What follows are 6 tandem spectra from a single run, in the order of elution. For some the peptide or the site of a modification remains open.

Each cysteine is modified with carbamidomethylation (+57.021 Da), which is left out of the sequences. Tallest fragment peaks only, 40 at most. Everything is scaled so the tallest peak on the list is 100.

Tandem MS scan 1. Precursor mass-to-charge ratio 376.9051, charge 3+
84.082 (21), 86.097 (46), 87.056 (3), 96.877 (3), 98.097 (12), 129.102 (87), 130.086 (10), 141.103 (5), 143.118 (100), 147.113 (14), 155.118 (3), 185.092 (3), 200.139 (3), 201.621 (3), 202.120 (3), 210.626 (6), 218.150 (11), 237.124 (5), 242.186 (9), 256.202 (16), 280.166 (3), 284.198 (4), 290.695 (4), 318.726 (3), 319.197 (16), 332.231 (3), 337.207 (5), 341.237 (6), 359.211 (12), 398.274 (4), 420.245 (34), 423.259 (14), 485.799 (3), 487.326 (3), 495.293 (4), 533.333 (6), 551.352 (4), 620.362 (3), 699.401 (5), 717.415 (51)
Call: none found

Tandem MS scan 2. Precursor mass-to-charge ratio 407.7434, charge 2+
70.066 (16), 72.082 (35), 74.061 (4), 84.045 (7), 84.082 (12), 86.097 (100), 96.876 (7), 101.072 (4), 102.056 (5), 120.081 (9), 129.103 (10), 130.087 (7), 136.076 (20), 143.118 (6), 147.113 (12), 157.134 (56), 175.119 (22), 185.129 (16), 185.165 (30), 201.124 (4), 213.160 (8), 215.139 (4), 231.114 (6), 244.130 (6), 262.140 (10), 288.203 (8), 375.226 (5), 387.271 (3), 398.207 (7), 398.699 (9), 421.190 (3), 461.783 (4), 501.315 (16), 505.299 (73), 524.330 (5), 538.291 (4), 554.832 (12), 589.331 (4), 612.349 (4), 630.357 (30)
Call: ALENVIR, 0.85 or other, 0.15
PTMs: none
Monoisotopic mass: 813.4709 Da
Assignments:
ion	m/z
Imm-V	72.082
Imm-E-H2O	84.045
Imm-L/I	86.097
Imm-E	102.056
a2	157.134
y1	175.119
b2	185.129
internal-VI-CO	185.165
internal-VI	213.160
y2	288.203
y3	387.271
y4	501.315
y5-H2O	612.349
y5	630.357

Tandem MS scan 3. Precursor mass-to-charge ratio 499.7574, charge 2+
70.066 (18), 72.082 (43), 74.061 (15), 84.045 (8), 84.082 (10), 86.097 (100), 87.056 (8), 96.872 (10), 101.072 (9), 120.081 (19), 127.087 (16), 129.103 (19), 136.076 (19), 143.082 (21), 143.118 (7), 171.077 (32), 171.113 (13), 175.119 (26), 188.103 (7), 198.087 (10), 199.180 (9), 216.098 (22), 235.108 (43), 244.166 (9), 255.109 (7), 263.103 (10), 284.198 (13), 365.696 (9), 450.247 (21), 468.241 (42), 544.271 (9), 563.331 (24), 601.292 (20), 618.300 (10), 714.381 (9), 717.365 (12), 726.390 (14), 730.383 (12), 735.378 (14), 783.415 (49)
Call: no confident match

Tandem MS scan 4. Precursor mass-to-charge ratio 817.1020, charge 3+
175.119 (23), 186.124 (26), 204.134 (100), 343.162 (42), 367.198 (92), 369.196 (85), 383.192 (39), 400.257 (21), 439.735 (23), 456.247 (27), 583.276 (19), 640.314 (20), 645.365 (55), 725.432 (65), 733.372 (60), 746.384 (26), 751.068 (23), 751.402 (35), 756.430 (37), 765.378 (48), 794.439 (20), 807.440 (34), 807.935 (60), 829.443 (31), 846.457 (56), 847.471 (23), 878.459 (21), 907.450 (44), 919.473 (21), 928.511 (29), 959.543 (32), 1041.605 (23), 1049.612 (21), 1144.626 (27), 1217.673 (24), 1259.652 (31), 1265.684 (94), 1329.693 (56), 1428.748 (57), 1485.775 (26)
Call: no peptide assigned

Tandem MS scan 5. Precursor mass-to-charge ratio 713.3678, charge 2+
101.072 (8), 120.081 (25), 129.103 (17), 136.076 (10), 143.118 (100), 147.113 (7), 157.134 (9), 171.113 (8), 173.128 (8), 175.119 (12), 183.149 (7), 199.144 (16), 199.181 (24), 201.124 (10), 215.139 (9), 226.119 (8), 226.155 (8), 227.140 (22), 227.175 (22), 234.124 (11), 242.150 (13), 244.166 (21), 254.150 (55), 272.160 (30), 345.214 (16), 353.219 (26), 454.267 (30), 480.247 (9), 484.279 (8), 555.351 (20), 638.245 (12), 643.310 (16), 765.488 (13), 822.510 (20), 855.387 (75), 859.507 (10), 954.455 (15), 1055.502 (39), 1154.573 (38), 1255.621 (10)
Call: not identified

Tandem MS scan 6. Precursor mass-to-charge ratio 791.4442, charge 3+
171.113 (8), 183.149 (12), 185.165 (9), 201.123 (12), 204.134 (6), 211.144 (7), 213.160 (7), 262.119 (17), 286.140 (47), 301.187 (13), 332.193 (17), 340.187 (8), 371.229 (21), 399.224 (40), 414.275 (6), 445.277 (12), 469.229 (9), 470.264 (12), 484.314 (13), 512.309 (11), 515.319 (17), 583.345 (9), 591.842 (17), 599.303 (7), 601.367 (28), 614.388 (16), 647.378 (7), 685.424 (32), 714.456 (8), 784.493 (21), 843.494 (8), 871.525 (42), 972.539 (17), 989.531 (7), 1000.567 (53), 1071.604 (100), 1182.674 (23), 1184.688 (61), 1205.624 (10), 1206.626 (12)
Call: no reliable match
Seems to contain ions of: GIDILAESVAVTLGPK (2+, m/z 791.96): b2 171.113, b3 286.140, y3 301.187, b4 399.224, b5 512.309, y5 515.319, b6 583.345, y6 614.388, y7 685.424, y8 784.493, y9 871.525, y10 1000.567, y11 1071.604, y12 1184.688

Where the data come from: Experimental condition: organism: Synechococcus; treatment: cyanophage infection. Protease used: trypsin. Recorded with HCD fragmentation (instrument: Q Exactive).